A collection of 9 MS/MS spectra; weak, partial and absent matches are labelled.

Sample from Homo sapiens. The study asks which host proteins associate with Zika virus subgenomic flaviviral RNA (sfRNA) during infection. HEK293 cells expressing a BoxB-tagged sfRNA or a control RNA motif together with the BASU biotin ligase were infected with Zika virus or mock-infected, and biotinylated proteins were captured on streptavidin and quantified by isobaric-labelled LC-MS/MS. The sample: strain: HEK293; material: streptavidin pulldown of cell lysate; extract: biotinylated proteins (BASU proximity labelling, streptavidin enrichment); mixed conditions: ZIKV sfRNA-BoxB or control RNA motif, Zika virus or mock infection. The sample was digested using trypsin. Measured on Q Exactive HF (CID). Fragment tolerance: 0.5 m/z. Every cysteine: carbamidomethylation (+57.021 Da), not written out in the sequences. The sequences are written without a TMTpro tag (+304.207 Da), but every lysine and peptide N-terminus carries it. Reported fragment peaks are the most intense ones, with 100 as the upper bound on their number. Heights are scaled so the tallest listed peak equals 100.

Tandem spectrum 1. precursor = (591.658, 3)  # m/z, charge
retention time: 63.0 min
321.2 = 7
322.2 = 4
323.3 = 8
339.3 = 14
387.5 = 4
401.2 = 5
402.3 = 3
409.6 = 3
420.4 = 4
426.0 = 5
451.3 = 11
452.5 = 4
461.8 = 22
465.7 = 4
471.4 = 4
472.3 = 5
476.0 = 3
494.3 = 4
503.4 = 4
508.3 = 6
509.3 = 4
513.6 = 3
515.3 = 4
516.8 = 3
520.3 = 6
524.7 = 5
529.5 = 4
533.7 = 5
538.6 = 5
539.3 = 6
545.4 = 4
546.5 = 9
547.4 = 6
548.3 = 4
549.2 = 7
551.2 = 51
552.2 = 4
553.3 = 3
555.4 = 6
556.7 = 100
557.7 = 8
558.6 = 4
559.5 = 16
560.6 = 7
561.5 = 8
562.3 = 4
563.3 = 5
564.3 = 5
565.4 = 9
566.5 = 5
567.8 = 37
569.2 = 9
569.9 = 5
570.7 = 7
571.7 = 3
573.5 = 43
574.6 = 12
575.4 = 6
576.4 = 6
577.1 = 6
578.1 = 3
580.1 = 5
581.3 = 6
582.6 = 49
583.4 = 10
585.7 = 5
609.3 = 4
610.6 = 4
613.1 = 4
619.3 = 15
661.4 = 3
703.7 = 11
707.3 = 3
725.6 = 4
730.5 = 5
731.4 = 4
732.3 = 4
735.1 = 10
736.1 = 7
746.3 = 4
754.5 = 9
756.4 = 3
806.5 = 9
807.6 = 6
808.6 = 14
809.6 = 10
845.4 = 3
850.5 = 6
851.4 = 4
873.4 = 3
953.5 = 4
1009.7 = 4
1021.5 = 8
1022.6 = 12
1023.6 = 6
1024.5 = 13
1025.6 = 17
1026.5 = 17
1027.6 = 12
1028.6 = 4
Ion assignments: no ion series assigned
Suggested sequence: unknown

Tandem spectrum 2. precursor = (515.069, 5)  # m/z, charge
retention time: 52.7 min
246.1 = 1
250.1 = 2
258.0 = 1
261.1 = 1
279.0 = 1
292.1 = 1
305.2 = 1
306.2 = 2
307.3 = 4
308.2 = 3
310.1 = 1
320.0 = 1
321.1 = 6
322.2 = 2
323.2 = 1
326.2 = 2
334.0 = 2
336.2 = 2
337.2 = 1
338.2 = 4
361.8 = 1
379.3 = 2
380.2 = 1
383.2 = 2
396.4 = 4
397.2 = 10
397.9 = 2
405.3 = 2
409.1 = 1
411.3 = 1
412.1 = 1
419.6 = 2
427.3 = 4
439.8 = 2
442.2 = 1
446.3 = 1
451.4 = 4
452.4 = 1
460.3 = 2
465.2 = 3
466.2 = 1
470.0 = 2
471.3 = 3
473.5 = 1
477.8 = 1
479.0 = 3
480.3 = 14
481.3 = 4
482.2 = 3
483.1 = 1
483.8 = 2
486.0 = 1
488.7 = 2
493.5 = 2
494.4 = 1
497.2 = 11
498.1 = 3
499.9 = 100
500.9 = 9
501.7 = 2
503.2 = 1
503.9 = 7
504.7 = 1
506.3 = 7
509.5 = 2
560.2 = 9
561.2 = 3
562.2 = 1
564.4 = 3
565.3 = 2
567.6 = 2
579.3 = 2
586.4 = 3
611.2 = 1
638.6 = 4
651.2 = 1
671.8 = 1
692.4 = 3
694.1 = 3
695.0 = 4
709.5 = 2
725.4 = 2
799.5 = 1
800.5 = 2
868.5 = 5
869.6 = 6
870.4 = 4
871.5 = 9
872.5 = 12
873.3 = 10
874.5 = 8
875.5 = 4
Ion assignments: no ion series assigned
Suggested sequence: unidentified

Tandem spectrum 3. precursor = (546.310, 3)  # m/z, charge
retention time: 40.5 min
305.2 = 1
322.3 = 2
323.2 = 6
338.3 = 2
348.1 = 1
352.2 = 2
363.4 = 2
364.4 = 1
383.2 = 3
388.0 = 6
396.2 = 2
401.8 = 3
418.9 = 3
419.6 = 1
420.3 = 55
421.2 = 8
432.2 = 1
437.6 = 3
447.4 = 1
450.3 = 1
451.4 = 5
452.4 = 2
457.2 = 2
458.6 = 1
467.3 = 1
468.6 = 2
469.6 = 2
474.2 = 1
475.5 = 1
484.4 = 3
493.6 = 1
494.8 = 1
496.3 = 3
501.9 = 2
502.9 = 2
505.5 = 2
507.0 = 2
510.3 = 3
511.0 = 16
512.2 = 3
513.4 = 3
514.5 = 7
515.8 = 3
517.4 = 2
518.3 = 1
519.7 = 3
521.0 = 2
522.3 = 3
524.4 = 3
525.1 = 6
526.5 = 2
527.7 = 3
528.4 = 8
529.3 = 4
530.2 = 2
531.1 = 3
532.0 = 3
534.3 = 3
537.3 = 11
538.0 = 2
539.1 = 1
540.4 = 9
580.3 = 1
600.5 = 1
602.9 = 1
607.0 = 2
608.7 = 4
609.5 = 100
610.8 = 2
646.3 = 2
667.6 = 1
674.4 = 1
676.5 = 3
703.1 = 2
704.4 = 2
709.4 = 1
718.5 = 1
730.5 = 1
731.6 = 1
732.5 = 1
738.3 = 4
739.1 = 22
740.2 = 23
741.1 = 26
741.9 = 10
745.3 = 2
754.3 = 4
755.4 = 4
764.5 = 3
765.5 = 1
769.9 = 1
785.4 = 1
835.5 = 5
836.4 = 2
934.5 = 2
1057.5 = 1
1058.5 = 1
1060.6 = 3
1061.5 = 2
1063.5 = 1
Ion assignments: 609.5 is y8 2+ or y3; 420.3 is b1; 540.4 is parent-H2O 3+; 421.2 is b1 isotope; 835.5 is y5; 451.4 is y1; 496.3 is y6 2+; 522.3 is y2; 401.8 is b4 2+; 836.4 is y5 isotope; 452.4 is y1 isotope
Suggested sequence: DPERPESAK
Probability correct: 0.95
Modified residues: only the fixed ones; Calculated mass: 1635.9077 Da; Explained intensity: 40%; Bond coverage: 5 of 8; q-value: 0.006; Source protein: Trinucleotide repeat-containing gene 18 protein (TNRC18, O15417); Protein positions: 654-662; Residues whose order the peaks leave open: P2-E3, P5-S7

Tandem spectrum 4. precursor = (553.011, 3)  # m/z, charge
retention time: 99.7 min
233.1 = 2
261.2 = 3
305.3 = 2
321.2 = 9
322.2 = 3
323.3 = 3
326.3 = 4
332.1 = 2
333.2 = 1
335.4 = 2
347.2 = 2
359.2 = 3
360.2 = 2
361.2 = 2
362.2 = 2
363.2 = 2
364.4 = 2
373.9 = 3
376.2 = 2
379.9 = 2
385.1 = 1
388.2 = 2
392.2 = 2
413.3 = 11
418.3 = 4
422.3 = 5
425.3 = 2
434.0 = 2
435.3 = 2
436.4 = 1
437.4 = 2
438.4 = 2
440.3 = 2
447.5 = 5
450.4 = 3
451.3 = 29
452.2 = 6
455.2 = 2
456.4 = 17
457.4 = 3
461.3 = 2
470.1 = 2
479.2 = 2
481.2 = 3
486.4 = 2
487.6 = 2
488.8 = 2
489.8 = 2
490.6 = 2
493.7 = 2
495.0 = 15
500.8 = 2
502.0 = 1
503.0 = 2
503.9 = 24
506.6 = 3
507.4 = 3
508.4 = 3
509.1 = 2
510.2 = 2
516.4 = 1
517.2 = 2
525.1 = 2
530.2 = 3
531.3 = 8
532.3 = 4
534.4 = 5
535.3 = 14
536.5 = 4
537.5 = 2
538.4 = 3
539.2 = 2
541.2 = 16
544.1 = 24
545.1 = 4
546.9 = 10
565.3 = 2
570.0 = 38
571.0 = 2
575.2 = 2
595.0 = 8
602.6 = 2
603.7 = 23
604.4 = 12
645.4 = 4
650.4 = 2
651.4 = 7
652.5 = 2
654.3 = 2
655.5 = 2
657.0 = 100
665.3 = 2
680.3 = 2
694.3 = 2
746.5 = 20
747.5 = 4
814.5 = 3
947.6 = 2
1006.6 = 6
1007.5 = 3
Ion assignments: no ion series assigned
Suggested sequence: unknown

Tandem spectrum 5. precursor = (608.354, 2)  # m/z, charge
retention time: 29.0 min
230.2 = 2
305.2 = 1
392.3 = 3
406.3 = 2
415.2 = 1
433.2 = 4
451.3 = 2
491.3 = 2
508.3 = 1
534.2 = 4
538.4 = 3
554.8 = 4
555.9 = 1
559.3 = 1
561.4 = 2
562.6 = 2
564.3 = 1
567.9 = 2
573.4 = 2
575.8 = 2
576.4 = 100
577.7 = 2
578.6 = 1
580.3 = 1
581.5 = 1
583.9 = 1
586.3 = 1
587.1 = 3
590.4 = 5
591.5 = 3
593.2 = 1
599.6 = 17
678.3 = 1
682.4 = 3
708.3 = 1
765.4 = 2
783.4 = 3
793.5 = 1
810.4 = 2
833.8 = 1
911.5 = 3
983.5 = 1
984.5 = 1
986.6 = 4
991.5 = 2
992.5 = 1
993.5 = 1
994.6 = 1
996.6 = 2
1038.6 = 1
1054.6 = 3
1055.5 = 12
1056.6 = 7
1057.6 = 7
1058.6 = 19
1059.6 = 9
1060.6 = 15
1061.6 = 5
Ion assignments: no ion series assigned
Suggested sequence: unknown

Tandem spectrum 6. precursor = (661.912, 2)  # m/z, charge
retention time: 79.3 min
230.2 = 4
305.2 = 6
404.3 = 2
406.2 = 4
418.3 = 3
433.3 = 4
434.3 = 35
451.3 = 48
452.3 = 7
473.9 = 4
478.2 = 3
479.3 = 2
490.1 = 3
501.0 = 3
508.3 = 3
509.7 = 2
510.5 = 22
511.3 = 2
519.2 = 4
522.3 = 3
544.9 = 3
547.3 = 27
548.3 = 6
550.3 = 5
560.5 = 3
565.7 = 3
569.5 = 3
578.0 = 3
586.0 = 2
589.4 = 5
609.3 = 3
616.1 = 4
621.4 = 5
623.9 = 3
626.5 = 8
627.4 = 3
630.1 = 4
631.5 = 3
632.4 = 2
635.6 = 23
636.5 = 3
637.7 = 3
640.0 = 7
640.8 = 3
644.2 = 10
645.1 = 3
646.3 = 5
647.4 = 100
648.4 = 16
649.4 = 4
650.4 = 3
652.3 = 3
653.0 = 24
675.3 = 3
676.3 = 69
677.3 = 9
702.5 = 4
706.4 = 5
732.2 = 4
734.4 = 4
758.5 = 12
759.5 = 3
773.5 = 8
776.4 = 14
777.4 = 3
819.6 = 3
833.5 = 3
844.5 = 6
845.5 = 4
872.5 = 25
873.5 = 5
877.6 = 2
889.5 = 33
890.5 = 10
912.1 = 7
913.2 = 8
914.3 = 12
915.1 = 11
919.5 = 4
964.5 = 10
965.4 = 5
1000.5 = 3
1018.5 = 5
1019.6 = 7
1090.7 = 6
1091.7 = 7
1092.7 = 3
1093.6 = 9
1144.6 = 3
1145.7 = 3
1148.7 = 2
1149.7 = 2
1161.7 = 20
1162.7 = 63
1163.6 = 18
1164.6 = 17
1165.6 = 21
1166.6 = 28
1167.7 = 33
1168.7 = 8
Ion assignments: no ion series assigned
Suggested sequence: no confident match

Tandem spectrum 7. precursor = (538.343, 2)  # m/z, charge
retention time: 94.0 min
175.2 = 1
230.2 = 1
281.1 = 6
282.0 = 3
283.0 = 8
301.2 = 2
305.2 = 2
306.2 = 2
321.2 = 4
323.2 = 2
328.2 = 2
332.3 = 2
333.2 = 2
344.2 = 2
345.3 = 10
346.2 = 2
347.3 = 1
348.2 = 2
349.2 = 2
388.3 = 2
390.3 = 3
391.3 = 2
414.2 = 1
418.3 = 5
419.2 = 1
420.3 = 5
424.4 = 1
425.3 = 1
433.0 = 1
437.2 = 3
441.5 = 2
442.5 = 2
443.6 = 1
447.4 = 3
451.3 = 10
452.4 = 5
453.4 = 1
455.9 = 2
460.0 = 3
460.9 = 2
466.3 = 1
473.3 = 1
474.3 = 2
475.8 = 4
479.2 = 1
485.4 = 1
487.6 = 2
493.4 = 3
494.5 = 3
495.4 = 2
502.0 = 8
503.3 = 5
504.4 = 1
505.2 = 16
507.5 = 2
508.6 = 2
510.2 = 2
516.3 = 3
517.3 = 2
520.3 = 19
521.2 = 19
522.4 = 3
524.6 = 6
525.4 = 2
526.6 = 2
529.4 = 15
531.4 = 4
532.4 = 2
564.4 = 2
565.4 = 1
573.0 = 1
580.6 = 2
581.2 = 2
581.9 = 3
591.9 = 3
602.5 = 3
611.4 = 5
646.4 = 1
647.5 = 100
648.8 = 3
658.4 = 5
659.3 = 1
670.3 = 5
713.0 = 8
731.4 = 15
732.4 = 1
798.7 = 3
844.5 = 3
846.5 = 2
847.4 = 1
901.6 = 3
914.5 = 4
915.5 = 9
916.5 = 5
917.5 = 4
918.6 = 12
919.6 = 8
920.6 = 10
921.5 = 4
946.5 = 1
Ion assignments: 529.4 is parent-H2O 2+; 731.4 is b4; 345.3 is y3; 658.4 is y6; 503.3 is a2; 418.3 is b1; 531.4 is b2; 844.5 is b5; 901.6 is b6; 602.5 is b3; 390.3 is a1; 659.3 is y6 isotope; 732.4 is b4 isotope; 419.2 is b1 isotope
Suggested sequence: LIAELGR
Probability correct: 0.35
Next best: LLAEIGR, probability 0.35
The sequence fits with Ile and with Leu.

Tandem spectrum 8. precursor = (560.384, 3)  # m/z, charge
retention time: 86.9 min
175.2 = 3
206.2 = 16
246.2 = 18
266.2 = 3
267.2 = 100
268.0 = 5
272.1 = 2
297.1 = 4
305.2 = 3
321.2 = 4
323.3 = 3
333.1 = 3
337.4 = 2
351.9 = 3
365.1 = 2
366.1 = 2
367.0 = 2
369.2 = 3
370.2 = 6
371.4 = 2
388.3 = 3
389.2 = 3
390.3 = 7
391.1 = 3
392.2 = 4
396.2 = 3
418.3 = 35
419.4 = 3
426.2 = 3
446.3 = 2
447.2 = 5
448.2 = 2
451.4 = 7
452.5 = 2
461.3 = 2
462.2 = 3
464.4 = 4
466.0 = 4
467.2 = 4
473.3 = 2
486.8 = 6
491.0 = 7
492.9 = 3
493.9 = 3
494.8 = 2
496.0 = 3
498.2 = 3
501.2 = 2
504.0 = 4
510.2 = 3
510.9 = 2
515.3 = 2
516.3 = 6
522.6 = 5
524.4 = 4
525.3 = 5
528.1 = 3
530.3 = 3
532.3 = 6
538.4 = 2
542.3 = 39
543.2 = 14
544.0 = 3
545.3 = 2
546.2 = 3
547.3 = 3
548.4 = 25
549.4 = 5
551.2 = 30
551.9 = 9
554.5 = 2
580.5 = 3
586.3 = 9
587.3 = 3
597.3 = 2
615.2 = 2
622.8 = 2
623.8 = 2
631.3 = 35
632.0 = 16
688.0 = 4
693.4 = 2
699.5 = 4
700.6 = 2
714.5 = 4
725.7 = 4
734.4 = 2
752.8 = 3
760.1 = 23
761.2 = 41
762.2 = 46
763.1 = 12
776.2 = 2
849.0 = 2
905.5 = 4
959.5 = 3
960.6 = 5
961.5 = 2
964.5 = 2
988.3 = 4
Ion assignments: 631.3 is y6 2+; 418.3 is b1; 548.4 is y2; 586.3 is b3; 451.4 is y1; 549.4 is y2 isotope; 699.5 is b4; 419.4 is b1 isotope; 587.3 is b3 isotope; 452.5 is y1 isotope; 700.6 is b4 isotope; 515.3 is b2
Suggested sequence: LPAIKPK
Probability correct: 0.80

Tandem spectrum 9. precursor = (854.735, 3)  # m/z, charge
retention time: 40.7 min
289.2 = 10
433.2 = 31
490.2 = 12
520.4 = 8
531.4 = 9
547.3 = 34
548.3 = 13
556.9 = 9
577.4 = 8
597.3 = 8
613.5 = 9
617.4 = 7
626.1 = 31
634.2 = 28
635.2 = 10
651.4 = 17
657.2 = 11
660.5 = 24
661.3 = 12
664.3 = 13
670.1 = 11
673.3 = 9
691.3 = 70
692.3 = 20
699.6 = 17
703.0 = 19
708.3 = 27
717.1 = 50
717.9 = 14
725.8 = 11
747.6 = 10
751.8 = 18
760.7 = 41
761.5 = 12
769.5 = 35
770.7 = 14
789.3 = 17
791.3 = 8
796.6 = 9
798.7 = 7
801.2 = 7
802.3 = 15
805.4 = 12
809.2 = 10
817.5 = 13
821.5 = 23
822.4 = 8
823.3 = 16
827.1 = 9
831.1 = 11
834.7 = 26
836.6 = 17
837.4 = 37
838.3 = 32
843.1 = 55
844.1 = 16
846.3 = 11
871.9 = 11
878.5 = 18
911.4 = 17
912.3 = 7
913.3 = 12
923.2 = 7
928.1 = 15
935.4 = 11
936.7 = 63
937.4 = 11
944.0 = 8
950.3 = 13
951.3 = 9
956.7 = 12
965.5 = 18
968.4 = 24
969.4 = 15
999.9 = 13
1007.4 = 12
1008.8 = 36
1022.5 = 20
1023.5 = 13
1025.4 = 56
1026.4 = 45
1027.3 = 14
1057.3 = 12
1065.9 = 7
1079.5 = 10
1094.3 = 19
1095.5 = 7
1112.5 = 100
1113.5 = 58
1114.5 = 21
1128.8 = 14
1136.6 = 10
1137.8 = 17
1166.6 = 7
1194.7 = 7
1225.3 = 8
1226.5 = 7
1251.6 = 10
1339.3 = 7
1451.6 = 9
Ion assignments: no ion series assigned
Suggested sequence: unassigned